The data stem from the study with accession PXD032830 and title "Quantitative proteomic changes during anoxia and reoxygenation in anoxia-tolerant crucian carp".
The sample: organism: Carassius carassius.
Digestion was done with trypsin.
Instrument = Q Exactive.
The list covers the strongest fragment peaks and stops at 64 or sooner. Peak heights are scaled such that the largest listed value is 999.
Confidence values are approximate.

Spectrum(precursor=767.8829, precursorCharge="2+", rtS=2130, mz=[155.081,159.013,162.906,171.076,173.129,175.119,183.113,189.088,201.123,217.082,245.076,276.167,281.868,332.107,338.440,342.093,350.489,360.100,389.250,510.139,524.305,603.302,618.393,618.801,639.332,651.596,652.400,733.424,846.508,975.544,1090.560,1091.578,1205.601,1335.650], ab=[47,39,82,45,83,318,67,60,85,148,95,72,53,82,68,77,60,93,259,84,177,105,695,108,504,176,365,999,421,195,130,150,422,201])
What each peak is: 175.119: y1 | 276.167: y2 | 389.250: y3 | 618.393: y5 | 733.424: y6 | 846.508: y7 | 975.544: y8 | 1205.601: y10 | 603.302: y10^2 | 201.123: b2 | 183.113: b2-H2O | 173.129: a2 | 189.088: internal SE-CO | 217.082: internal SE | 245.076: internal ED | 332.107: internal SED | 342.093: internal EDD-H2O | 360.100: internal EDD
Likeliest peptide: ISEDDEIDTKLTR (confidence 99%)
Modifications: none; Formula: C63H107N17O27; Theoretical neutral mass: 1533.7522 Da; Matched intensity: 65%; Backbone bonds with an ion: 9 of 12; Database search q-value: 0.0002; Stretches of unproven order: I1-S2, T9-K10